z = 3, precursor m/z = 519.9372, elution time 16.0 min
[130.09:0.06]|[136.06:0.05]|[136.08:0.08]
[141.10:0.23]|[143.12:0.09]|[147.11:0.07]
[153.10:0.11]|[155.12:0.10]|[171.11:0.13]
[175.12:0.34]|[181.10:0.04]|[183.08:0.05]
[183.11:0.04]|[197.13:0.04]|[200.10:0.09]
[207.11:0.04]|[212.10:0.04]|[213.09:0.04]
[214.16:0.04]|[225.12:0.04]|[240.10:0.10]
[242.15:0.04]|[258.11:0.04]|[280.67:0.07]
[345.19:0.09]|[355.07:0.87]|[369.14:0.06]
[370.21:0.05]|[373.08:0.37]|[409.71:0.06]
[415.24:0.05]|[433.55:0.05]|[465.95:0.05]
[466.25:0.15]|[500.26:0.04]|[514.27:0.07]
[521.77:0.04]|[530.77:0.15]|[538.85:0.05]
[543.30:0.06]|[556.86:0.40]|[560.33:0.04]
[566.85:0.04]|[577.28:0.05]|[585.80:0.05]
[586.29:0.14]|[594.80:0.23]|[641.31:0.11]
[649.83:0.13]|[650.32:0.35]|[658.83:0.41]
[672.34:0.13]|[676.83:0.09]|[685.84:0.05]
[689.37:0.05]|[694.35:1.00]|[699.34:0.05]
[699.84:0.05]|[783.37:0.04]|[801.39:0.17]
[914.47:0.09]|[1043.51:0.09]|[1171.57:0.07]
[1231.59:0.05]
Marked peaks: a1+ (143.12), b1+ (171.11), y1+ (175.12), int AQ (200.10), a2+ (214.16), b2-NH3+ (225.12), int QE-H2O (240.10), b2+ (242.15), int QE (258.11), y4++ (280.67), y5++ (345.19), b3+ (370.21), y6++ (409.71), y3-NH3+ (415.24), y7++ (466.25), parent-NH3+++ (514.27), y8-H2O++ (521.77), y8++ (530.77), y4-NH3+ (543.30), y4+ (560.33), y9-H2O++ (585.80), y9-NH3++ (586.29), y9++ (594.80), y10-H2O++ (649.83), y10-NH3++ (650.32), y10++ (658.83), y5-NH3+ (672.34), y11-NH3++ (685.84), y5+ (689.37), y11++ (694.35), y6-NH3+ (801.39), y7-NH3+ (914.47), y8-NH3+ (1043.51), y9-NH3+ (1171.57)
Potential peptides: {"(ac)-KAQQELEEQTRR": 0.99}
Modified residues: acetylation on the N-terminus
Theoretical neutral mass: 1556.7907 Da
Precursor error: -0.6 ppm
Protein match: Moesin (MSN, P26038)
Position in protein: 360-371
Observed mass: 1556.790 Da
Order not fixed by the main ion series: Q9-R11

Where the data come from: Species sampled: Homo sapiens. Sample conditions: clinical group: histologically normal; time: fetal; material: heart; extract: SDS-PAGE gel protein fractionation; method: gel fractionation, LTQ Orbitrap Velos; fraction: 12. Protease for the digest: trypsin. MS/MS fragmentation: HCD.